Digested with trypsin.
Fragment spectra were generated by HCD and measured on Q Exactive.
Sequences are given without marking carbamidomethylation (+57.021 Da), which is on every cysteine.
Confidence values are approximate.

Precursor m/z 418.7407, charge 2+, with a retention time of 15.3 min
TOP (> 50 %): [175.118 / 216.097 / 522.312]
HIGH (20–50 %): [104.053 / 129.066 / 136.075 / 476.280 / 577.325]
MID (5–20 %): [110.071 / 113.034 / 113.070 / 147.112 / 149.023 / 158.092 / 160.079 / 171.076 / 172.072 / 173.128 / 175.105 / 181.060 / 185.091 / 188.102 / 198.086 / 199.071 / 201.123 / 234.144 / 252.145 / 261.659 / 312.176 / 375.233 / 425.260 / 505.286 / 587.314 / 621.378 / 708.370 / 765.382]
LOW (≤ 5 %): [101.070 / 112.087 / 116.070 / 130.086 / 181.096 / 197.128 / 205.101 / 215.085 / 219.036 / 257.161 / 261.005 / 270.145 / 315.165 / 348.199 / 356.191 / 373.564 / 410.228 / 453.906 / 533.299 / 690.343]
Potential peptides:
  TNVPLHR [almost certain, 98%]
Chemical formula: C36H61N13O10
Intensity explained: 51%
Precursor neutral mass: 835.467 Da
Labelled peaks:
b2 216.097
y4 522.312
y1 175.118
y5 621.378
imm H 110.071
y2 312.176
y3 425.260
b2-NH3 199.071
y4^2 261.659
a2 188.102
y4-NH3 505.286
y1-NH3 158.092
b2-H2O 198.086
b3 315.165
imm R-NH3 112.087
precursor-NH3^2 410.228
PLH internal 348.199
VP internal 197.128